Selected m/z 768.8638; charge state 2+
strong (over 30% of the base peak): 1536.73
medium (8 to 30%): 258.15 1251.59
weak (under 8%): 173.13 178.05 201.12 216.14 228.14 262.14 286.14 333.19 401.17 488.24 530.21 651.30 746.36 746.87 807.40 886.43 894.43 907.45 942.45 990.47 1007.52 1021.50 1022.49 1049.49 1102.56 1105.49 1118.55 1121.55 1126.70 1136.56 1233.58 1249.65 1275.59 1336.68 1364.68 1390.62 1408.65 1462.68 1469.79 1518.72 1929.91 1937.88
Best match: [+57.0215]-DLDELSRYPEDK
Estimated confidence: likely
Other possibilities: D[+57.0215]LDELSRYPEDK [unlikely]
Organism: Homo sapiens | Neutral mass: 1535.713 Da
Ion assignments (first sequence):
258.15  a2
262.14  y2
286.14  b2
401.17  b3
488.24  y4
530.21  b4
651.30  y5
807.40  y6
886.43  b7
894.43  y7
1007.52  y8
1021.50  a8
1049.49  b8
1118.55  y9-H2O
1136.56  y9
1233.58  y10-H2O
1251.59  y10
1275.59  b10
1364.68  y11
1390.62  b11
1536.73  precursor

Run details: Species: Homo sapiens. Proteolysis was carried out with trypsin. Run on Orbitrap Exploris 480. Note that fragments of known charge are reported as if singly charged.